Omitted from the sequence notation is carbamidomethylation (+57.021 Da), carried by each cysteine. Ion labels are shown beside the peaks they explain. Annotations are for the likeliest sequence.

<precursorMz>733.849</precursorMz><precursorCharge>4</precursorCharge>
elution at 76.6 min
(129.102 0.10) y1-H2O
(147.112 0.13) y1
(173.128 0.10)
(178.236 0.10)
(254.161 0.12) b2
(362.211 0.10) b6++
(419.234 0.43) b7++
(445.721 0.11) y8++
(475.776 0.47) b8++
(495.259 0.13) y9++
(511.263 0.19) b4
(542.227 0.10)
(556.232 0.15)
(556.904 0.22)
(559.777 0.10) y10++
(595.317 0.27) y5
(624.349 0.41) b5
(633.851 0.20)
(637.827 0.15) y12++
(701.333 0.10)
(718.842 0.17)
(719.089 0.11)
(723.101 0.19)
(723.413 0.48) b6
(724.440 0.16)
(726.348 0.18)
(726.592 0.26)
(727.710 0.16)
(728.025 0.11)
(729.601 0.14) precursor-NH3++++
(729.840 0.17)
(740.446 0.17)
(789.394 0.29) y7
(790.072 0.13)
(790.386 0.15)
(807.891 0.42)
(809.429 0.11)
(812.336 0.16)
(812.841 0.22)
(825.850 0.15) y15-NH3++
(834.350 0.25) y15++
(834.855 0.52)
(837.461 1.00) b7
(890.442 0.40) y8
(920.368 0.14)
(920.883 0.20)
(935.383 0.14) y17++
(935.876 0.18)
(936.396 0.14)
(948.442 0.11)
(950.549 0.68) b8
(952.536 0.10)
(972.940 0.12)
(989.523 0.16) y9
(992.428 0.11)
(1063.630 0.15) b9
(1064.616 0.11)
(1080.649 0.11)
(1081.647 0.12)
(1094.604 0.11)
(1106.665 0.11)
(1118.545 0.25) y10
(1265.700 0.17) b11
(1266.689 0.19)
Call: RPQELVNLLSDPDQGVEVTGHFETAK and an iron(III) ion in place of three protons (+52.911 Da), position not fixed by the fragments - 0.90
Neutral mass: 2931.367 Da

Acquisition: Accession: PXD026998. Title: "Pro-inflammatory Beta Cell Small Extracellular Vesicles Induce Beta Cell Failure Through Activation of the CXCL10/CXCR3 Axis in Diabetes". Sampled organism(s): Mus musculus. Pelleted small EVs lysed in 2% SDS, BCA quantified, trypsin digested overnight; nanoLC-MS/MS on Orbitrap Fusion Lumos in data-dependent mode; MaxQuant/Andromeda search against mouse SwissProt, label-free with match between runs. Recorded for this sample: strain: MIN6; material: small extracellular vesicles from beta cells; treatment: pro-inflammatory cytokines. Proteins were proteolysed with trypsin. Instrument: Orbitrap Fusion Lumos; fragmentation: HCD.